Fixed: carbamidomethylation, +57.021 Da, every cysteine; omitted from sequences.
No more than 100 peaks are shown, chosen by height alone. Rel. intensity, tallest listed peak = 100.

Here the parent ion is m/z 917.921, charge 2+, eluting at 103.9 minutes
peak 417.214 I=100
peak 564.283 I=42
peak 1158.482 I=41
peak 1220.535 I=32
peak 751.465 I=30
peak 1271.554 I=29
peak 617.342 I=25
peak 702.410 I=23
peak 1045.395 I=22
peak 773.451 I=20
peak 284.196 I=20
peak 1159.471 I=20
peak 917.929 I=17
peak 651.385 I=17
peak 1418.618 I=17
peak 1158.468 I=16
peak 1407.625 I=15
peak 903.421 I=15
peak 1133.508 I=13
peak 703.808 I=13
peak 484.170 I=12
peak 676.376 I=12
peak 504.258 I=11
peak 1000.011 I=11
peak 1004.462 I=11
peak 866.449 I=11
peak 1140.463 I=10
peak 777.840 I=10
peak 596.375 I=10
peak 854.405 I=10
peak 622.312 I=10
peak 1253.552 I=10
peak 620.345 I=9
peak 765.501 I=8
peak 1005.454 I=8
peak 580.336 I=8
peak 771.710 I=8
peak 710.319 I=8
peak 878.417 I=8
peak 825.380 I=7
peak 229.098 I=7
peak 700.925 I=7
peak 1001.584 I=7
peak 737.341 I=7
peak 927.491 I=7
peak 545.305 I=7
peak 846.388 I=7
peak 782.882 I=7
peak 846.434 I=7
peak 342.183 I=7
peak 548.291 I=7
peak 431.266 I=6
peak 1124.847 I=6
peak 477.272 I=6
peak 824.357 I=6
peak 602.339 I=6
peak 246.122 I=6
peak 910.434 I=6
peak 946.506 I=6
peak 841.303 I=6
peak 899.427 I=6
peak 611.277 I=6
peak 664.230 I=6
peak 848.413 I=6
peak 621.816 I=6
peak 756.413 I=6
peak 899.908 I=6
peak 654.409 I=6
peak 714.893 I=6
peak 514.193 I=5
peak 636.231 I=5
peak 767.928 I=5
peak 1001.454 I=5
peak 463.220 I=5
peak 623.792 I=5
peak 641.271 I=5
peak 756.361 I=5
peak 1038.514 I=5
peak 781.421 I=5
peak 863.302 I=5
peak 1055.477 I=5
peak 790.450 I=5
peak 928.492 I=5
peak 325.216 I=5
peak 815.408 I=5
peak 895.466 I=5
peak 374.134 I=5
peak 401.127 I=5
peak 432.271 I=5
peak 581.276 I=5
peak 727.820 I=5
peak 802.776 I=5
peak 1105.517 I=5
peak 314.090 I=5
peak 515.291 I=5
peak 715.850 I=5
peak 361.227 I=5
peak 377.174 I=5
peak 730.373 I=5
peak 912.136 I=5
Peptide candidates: {"DTDCTFTGFLLFPMIG": "90%"}
Mods: only the fixed ones
Chemical formula: C84H123N17O25S2
Calculated monoisotopic mass: 1833.8317 Da
Share of listed intensity explained: 28%
Bonds covered: 5 of 15
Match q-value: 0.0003
Neutral mass: 1833.827 Da
Peaks accounted for:
int. PMI	342.183
y4	417.214
int. GFLL	431.266
y5	564.283
y7	790.450
b7	841.303
b9	1045.395
b10-H2O	1140.463
b10	1158.482
b11-H2O	1253.552
b11	1271.554
b12	1418.618

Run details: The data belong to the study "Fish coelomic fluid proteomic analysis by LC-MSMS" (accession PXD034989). Proteolysis was carried out with trypsin. The experiment used timsTOF Pro as its mass spectrometer.